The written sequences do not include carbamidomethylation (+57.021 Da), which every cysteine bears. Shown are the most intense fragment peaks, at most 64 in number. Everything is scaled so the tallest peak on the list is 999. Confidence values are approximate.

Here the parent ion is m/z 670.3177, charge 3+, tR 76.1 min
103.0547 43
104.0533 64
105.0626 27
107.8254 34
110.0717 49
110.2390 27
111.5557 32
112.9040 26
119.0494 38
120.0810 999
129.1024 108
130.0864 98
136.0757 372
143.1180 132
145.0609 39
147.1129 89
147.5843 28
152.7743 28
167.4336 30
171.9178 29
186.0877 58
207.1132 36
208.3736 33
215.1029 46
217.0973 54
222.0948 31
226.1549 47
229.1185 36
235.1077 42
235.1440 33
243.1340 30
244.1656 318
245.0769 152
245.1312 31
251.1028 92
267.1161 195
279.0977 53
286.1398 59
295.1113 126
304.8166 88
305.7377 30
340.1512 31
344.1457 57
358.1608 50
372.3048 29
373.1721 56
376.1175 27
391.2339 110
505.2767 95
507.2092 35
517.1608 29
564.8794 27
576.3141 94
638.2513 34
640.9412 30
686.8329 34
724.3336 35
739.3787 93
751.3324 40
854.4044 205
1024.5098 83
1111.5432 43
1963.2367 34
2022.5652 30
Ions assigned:
y1: 147.1129
y2: 244.1656
y3: 391.2339
y4: 505.2767
y5: 576.3141
y6: 739.3787
y7: 854.4044
y9: 1024.5098
y10: 1111.5432
b2: 295.1113
b5: 638.2513
b6: 751.3324
y1-18: 129.1024
y1-17: 130.0864
y2-18: 226.1549
a2: 267.1161
int(SG): 145.0609
int(AN): 186.0877
int(FS-28): 207.1132
int(VD): 215.1029
int(FS-18): 217.0973
int(LD): 229.1185
int(FS): 235.1077
int(EI): 243.1340
int(DE): 245.0769
int(DY-28): 251.1028
int(DY): 279.0977
int(GLD): 286.1398
int(DEI-18): 340.1512
int(VDE): 344.1457
int(DEI): 358.1608
int(SGLD): 373.1721
int(YVDE): 507.2092
immonium M: 104.0533
immonium F: 120.0810
immonium Y: 136.0757
Leading candidate: MYVDEIFSGLDYANFPK (firm, 99%)
Molecular formula: C94H133N19O28S; Calculated monoisotopic mass: 2007.9288 Da

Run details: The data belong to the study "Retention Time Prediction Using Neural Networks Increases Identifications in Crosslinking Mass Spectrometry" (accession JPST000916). The sample material stems from Escherichia coli. Recorded for this sample: strain: K-12 BW25113; material: cell lysate (soluble high molecular weight proteome); treatment: crosslinked with disuccinimidyl suberate; extract: SEC fractions pooled, SCX and hSAX fractionation; fraction: SCX 18, hSAX 10. Protease for the digest: trypsin. Instrument | Q Exactive.